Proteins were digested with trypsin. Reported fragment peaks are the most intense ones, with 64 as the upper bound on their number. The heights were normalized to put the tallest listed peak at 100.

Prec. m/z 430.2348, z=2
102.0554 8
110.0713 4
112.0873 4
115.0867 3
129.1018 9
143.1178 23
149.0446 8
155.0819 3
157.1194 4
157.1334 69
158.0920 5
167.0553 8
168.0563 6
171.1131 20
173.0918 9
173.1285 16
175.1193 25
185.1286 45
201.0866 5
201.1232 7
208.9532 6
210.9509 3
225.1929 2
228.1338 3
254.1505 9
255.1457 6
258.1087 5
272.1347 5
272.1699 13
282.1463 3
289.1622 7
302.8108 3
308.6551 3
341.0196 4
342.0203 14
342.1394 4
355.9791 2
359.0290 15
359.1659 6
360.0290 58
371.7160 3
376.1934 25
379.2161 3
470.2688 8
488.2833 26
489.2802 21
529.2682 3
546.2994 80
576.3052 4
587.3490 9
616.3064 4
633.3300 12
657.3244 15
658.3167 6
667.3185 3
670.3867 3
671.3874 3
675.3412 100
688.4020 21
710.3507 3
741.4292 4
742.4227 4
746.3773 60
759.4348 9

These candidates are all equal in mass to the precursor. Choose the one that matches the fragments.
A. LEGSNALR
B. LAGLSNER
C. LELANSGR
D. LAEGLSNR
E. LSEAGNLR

D, peptide LAEGLSNR. The matched b and y ions number 2 for A, 4 for B, 2 for C, 8 for D and 3 for E.

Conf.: 0.99
Explained peaks: y6+ 675.3412; y5+ 546.2994; a2+ 157.1334; y7+ 746.3773; b2+ 185.1286; y1+ 175.1193; y3+ 376.1934; GL-CO internal 143.1178; y4+ 489.2802; GL internal 171.1131; LS-CO internal 173.1285; y6-H2O+ 657.3244; AE-CO internal 173.0918; Imm-E 102.0554; y2+ 289.1622; LS internal 201.1232; y3-NH3+ 359.1659; y6-NH3+ 658.3167; y1-NH3+ 158.0920; AE internal 201.0866; AEG internal 258.1087; y2-NH3+ 272.1347; Imm-R-NH3 112.0873; y5-NH3+ 529.2682